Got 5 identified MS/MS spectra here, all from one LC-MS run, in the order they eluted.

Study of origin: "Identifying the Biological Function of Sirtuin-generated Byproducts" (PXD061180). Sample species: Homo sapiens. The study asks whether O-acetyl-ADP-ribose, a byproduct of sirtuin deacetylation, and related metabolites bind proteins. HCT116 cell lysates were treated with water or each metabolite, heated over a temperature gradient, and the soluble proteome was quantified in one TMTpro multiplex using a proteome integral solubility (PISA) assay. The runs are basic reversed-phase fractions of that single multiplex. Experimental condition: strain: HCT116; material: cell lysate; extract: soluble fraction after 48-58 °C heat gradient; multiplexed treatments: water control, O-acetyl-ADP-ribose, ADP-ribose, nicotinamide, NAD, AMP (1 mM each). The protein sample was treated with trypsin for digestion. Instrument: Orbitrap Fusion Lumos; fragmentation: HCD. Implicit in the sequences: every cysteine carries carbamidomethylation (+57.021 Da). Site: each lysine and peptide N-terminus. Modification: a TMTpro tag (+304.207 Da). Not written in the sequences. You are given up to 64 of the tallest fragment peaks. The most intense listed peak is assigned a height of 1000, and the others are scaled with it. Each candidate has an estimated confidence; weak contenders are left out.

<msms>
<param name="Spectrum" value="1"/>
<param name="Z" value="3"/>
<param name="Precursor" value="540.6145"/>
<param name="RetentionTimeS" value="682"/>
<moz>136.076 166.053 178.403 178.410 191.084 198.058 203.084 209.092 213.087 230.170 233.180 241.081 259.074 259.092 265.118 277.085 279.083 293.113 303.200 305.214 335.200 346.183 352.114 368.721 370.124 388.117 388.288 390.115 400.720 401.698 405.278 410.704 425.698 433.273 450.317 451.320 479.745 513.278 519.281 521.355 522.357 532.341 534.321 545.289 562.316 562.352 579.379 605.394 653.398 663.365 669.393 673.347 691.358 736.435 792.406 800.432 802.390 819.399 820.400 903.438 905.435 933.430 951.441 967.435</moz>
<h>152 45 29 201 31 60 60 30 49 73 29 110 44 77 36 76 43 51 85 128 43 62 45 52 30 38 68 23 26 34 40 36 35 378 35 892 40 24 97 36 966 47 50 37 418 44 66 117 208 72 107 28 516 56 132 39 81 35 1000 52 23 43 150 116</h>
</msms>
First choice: QEEEMM[+15.9949]AK
Estimated probability: 95%
Also possible: QEEEM[+15.9949]MAK, probability 5%
Calculated monoisotopic mass: 1618.8192 Da
Precursor mass error: +1.5 ppm
Backbone bonds with an ion: 7 of 7
Ions assigned for the first candidate: 241.081 is internal EE-H2O; 259.092 is internal EE; 279.083 is internal MM[+15.9949]; 303.200 is y3-CH4SO++; 305.214 is intact tag; 335.200 is y3++; 368.721 is y4-CH4SO++; 400.720 is y4++; 405.278 is a1; 433.273 is b1; 451.320 is y1; 519.281 is parent-CH4SO+++; 522.357 is y2; 534.321 is a2; 545.289 is b2-NH3; 562.316 is b2; 605.394 is y3-CH4SO; 663.365 is a3; 669.393 is y3; 673.347 is b3-H2O; 691.358 is b3; 736.435 is y4-CH4SO; 792.406 is a4; 800.432 is y4; 802.390 is b4-H2O; 820.400 is b4; 933.430 is b5-H2O; 951.441 is b5

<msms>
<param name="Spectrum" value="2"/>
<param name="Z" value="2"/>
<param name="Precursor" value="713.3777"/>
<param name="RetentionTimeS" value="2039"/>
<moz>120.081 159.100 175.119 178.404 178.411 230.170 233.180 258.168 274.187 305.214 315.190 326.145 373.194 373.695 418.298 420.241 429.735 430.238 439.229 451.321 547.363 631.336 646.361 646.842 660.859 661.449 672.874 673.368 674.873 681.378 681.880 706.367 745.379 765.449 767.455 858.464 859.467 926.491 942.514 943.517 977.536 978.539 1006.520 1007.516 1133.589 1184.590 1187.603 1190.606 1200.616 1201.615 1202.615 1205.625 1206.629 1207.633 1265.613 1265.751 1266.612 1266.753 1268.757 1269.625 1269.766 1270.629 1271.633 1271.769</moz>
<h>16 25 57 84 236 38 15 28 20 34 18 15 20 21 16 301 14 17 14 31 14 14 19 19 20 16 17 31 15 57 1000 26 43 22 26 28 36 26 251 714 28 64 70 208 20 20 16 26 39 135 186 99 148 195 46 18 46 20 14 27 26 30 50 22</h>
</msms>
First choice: DPNNLFM[+15.9949]VR
Estimated probability: 90%
Also possible: -
Calculated monoisotopic mass: 1424.7407 Da
Precursor mass error: +0.1 ppm
Backbone bonds with an ion: 6 of 8
Ions assigned: 120.081 is imm. F; 175.119 is y1; 274.187 is y2; 305.214 is intact tag; 420.241 is b1; 631.336 is b3; 681.378 is y5; 745.379 is b4; 858.464 is b5; 942.514 is y8-CH4SO; 1006.520 is y8

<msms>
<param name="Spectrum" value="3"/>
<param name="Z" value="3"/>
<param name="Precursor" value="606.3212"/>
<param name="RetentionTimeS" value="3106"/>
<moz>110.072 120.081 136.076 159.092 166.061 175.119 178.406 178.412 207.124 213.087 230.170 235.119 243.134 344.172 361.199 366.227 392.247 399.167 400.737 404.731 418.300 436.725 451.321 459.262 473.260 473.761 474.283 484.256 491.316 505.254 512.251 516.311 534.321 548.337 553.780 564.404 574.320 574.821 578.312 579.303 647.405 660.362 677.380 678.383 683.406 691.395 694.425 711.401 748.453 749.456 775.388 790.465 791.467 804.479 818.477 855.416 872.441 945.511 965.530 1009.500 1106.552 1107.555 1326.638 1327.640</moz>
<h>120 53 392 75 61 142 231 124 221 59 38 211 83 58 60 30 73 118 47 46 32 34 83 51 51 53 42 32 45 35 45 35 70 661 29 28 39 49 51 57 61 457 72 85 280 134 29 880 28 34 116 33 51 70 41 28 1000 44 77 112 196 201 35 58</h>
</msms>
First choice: SVGYPHPDWIWR
Estimated probability: 99%
Also possible: -
Calculated monoisotopic mass: 1815.9381 Da
Precursor mass error: +2.0 ppm
Backbone bonds with an ion: 11 of 11
Ions assigned: 110.072 is imm. H; 136.076 is imm. Y; 159.092 is imm. W; 175.119 is y1; 207.124 is internal PH-CO; 213.087 is internal PD; 235.119 is internal PH; 344.172 is y2-NH3; 361.199 is y2; 392.247 is b1; 399.167 is internal PDW; 436.725 is y6++; 473.260 is b6++; 473.761 is b6++ isotope; 474.283 is y3; 491.316 is b2; 505.254 is y7++; 512.251 is internal PDWI; 548.337 is b3; 553.780 is y8++; 579.303 is b8++; 660.362 is y4; 683.406 is a4; 711.401 is b4; 775.388 is y5; 855.416 is y6-NH3; 872.441 is y6; 945.511 is b6; 1009.500 is y7; 1106.552 is y8; 1107.555 is y8 isotope; 1326.638 is y10

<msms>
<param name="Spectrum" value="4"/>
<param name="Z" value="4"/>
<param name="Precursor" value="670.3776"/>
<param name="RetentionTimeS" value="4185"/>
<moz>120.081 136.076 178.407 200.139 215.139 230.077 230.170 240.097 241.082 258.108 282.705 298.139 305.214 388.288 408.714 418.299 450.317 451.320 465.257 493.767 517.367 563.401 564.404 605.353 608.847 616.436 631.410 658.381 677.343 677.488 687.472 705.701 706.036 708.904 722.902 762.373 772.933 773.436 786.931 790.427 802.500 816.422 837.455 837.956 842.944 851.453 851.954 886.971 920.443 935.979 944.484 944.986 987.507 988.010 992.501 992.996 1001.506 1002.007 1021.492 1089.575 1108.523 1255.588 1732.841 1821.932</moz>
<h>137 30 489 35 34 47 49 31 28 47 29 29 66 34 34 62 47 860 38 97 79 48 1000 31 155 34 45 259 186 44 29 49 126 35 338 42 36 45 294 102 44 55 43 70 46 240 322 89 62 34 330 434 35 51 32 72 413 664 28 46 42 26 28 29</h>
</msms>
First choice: LVVADREEVEQEADNILK
Estimated probability: 99%
Also possible: -
Calculated monoisotopic mass: 2677.4784 Da
Precursor mass error: +1.1 ppm
Backbone bonds with an ion: 15 of 17
Ions assigned: 230.077 is internal DN; 240.097 is internal EQ-H2O; 258.108 is internal EQ; 282.705 is y2++; 305.214 is intact tag; 418.299 is b1; 451.320 is y1; 517.367 is b2; 564.404 is y2; 608.847 is b8++; 616.436 is b3; 658.381 is b9++; 677.488 is y3; 687.472 is b4; 722.902 is b10++; 786.931 is b11++; 802.500 is b5; 842.944 is b12-NH3++; 851.453 is b12++; 851.954 is b12++ isotope; 886.971 is b13++; 935.979 is b14-NH3++; 944.484 is b14++; 944.986 is b14++ isotope; 987.507 is y14-H2O++; 988.010 is y14-H2O++ isotope; 992.501 is b15-H2O++; 992.996 is b15-NH3++; 1001.506 is b15++; 1002.007 is b15++ isotope

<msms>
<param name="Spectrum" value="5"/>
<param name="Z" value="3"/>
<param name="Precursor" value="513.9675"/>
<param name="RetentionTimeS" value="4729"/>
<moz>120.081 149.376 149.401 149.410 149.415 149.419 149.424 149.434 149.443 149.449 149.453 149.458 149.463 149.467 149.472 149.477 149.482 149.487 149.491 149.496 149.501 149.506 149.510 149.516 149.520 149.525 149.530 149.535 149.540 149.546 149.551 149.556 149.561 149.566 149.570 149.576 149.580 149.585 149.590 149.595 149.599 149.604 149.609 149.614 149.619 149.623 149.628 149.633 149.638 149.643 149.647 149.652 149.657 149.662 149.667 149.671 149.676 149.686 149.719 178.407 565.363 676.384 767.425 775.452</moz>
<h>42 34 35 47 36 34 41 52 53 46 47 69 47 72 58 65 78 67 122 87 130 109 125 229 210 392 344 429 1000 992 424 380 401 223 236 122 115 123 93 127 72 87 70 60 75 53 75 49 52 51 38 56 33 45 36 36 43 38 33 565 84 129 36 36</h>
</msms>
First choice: ELEVAEGGK
Estimated probability: 90%
Also possible: -
Calculated monoisotopic mass: 1538.8801 Da
Precursor mass error: +0.4 ppm
Backbone bonds with an ion: 3 of 8
Ions assigned: 565.363 is y3; 676.384 is b3; 775.452 is b4